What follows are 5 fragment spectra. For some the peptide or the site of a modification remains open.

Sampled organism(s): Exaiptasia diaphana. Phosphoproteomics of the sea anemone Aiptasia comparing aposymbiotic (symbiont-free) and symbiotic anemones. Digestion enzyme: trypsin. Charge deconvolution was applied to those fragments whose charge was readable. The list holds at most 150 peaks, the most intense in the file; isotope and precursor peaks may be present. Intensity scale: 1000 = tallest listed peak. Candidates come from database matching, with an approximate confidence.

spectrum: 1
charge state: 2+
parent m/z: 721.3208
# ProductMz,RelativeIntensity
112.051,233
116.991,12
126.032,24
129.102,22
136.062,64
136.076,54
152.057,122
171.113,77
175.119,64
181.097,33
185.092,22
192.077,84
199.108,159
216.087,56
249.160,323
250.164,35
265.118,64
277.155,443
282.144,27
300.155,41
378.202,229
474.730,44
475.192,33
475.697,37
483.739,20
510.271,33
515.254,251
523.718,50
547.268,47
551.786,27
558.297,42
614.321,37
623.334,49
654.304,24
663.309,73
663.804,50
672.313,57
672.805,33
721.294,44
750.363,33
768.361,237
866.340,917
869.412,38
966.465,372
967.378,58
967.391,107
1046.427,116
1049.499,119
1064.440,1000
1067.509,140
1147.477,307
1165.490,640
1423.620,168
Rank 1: LYTPTPSS[+79.9663]PQDR (confidence 90%); LYTPTPS[+79.9663]SPQDR (confidence 10%)
Error: -1.1 ppm | Bonds covered: 6 of 11 | Protein match: JmjC domain-containing protein (A0A913YR08) | Protein positions: 1162-1173 | Precursor neutral mass: 1440.627 Da
Matched peaks under the best match: 175.119: y1 | 515.254: y4 | 866.340: y7 | 967.391: y8 | 1064.440: y9 | 1165.490: y10 | 277.155: b2 | 378.202: b3 | 768.361: y7-98 | 869.412: y8-98 | 475.192: y8-18^2 | 966.465: y9-98 | 1046.427: y9-18 | 483.739: y9-98^2 | 523.718: y9-18^2 | 1067.509: y10-98 | 1147.477: y10-18 | 558.297: b5-18 | 249.160: a2 | 171.113: internal TP-28 | 181.097: internal TP-18 | 185.092: internal PS | 199.108: internal TP | 265.118: internal YT | 282.144: internal TPT-18 | 300.155: internal TPT | 136.076: immonium Y | 250.164: a2 M+1 | 475.697: y8-18^2 M+1

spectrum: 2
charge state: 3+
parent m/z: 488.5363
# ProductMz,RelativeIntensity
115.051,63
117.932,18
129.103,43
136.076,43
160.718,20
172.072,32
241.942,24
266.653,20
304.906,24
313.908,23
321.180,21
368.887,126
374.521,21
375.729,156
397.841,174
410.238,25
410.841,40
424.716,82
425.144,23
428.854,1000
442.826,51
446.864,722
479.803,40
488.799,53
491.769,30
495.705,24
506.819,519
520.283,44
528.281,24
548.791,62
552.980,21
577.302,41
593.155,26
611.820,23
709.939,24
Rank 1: GGGGGYS[+79.9663]PPRRS[+79.9663]R (confidence 65%); GGGGGY[+79.9663]SPPRRS[+79.9663]R (confidence 25%)
Precursor neutral mass: 1462.587 Da
Matched peaks under the best match: 424.716: y6^2 | 115.051: b2 | 172.072: b3 | 375.729: y6-98^2 | 136.076: immonium Y

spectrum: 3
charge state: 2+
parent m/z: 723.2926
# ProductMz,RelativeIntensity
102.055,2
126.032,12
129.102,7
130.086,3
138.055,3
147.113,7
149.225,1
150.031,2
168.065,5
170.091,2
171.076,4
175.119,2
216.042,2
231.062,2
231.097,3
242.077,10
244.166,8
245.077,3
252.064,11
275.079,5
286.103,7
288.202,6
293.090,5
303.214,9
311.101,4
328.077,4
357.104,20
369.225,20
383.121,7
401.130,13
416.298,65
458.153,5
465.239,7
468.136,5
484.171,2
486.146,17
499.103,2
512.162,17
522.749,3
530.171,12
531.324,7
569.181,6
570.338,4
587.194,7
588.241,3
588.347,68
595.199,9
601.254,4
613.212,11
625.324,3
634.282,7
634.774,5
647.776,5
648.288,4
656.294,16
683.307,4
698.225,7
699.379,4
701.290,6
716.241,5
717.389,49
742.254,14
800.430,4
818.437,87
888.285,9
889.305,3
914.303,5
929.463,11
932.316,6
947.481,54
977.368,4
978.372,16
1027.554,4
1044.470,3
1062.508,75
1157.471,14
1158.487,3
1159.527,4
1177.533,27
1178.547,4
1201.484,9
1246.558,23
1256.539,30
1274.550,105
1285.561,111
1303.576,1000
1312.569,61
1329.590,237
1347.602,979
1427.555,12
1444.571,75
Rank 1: TS[+79.9663]DDETEGDLRK (confidence 50%); T[+79.9663]SDDETEGDLRK (confidence 40%)
Protein match: Uncharacterized protein (A0A913YK66) | Protein positions: 135-146 | Precursor neutral mass: 1444.571 Da
Matched peaks under the best match: 147.113: y1 | 303.214: y2 | 416.298: y3 | 531.324: y4 | 588.347: y5 | 717.389: y6 | 818.437: y7 | 947.481: y8 | 1062.508: y9 | 1177.533: y10 | 499.103: b4 | 129.102: y1-18 | 130.086: y1-17 | 570.338: y5-18 | 699.379: y6-18 | 800.430: y7-18 | 929.463: y8-18 | 465.239: y8-18^2 | 522.749: y9-18^2 | 1159.527: y10-18 | 1246.558: y11-98 | 171.076: b2-98 | 286.103: b3-98 | 401.130: b4-98 | 530.171: b5-98 | 932.316: b9-98 | 601.254: b11-98^2 | 102.055: immonium E | 1178.547: y10 M+1

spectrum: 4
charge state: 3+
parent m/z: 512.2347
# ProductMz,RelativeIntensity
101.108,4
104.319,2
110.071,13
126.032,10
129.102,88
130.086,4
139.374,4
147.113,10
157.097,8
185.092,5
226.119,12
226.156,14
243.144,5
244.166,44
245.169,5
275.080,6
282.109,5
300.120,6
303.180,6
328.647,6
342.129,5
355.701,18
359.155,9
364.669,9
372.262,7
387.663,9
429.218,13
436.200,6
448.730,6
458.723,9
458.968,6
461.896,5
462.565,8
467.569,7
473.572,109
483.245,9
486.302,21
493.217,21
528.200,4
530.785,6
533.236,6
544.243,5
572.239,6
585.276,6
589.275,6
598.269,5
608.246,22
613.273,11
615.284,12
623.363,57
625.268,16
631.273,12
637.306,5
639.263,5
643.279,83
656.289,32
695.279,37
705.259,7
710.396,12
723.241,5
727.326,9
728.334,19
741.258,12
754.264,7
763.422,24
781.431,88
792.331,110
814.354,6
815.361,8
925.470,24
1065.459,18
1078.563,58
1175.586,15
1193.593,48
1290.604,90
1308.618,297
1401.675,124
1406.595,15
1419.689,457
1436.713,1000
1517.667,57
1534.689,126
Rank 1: no peptide assigned
Precursor neutral mass: 1533.682 Da

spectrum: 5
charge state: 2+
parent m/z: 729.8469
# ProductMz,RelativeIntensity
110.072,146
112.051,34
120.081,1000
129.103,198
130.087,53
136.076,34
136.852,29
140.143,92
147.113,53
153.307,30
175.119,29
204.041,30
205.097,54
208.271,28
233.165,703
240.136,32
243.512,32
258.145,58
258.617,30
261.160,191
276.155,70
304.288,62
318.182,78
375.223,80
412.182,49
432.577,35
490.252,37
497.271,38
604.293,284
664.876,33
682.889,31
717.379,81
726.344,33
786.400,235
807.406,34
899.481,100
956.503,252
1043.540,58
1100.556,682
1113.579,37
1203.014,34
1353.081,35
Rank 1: LFGSGLS[+79.9663]INDVEK (confidence 99%)
Error: -0.7 ppm | Bonds covered: 8 of 12 | Protein match: Chloride channel protein (A0A913XZ36) | Protein positions: 364-376 | Precursor neutral mass: 1457.679 Da
Matched peaks: 147.113: y1 | 276.155: y2 | 375.223: y3 | 490.252: y4 | 604.293: y5 | 717.379: y6 | 261.160: b2 | 318.182: b3 | 129.103: y1-18 | 130.087: y1-17 | 258.145: y2-18 | 786.400: y7-98 | 899.481: y8-98 | 956.503: y9-98 | 1043.540: y10-98 | 1100.556: y11-98 | 233.165: a2 | 205.097: internal FG | 120.081: immonium F